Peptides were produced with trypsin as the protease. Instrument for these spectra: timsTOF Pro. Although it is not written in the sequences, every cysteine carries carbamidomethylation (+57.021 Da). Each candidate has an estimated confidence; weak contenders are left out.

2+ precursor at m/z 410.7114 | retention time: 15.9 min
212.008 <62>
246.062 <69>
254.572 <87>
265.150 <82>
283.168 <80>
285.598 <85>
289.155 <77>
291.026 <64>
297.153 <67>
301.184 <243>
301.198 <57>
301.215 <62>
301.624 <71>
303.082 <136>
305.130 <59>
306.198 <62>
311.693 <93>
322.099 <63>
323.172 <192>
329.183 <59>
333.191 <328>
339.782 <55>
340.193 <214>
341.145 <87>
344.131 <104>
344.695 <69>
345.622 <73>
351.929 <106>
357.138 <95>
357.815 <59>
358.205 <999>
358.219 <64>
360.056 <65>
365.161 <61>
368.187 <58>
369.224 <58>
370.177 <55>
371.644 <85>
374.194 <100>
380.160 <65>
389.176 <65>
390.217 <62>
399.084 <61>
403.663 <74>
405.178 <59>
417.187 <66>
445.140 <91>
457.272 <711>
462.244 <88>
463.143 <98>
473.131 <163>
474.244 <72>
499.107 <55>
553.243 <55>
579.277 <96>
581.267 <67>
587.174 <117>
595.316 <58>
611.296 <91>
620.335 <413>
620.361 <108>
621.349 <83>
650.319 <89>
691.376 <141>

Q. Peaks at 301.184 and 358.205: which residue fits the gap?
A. Spacing 57.021 -> glycine (G), residue mass 57.021.

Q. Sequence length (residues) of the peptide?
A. 8 amino acid residues.

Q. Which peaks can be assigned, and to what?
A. 301.18 = y3; 358.21 = y4; 457.27 = y5; 620.34 = y6; 691.38 = y7; 340.19 = y4-18

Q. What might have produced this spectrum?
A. EAYVGPGK - 99%